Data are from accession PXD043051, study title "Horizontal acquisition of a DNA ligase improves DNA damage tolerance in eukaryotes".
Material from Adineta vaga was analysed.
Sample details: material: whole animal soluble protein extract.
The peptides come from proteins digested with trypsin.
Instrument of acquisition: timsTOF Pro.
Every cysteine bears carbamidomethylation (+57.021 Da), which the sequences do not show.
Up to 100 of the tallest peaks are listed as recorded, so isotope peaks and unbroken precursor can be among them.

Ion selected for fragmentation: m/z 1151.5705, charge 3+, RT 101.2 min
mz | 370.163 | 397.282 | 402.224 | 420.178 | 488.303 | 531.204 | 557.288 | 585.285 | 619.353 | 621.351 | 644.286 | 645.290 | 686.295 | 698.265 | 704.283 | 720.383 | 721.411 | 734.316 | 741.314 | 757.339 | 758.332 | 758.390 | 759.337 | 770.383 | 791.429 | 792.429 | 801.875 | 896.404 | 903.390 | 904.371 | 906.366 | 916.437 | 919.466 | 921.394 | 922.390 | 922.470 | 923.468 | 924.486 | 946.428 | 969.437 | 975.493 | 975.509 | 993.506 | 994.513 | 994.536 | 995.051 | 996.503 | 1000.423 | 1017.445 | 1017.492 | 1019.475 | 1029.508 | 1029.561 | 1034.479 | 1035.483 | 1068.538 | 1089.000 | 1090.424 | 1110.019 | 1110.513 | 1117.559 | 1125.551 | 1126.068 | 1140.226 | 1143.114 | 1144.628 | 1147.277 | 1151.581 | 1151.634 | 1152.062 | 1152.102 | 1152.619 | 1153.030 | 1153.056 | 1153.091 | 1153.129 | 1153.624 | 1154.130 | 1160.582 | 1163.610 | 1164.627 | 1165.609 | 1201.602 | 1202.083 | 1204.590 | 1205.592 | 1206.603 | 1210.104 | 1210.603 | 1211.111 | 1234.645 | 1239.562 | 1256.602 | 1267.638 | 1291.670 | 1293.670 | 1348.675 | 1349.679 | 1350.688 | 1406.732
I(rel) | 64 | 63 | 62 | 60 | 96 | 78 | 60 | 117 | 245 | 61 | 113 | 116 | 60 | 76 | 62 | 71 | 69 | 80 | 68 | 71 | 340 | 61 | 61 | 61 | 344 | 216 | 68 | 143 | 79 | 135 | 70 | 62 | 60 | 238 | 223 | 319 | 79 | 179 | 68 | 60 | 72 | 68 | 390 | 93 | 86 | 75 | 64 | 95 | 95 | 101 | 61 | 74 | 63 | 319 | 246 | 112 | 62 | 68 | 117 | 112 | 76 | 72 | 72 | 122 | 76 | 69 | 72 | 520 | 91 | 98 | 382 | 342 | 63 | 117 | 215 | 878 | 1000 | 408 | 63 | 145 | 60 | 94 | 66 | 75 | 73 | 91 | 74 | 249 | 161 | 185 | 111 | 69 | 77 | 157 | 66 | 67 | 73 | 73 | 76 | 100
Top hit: AEESNLNYIGLDGEIGCLVNGAGLAMATMDIIK (prob. 90%)
Modifications: only the fixed ones; Elemental formula: C147H242N38O51S3; Calculated mass: 3451.6673 Da; Mass error: +6.5 ppm; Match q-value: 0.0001; Observed mass: 3451.690 Da; Order not fixed by the main ion series: A1-N5, G10-L11, D12-N20, G23-L24, D30-K33
Identified fragments: y4 = 488.303, y5 = 619.353, y6 = 720.383, y7 = 791.429, y8 = 922.470, y9 = 993.506, y11 = 1163.610, y12 = 1234.645, y13 = 1291.670, y24^2 = 1210.104, b5 = 531.204, b6 = 644.286, b7 = 758.332, b8 = 921.394, b9 = 1034.479, b11 = 1204.590, y9-18 = 975.493, y24-17^2 = 1201.602, b7-17 = 741.314, b8-18 = 903.390, b8-17 = 904.371, b9-17 = 1017.445, b7 13C = 759.337, y7 13C = 792.429, b8 13C = 922.390, y8 13C = 923.468, y9 13C = 994.513, b9 13C = 1035.483, b11 13C = 1205.592, b11 13C2 = 1206.603, y24^2 13C = 1210.603, y24^2 13C2 = 1211.111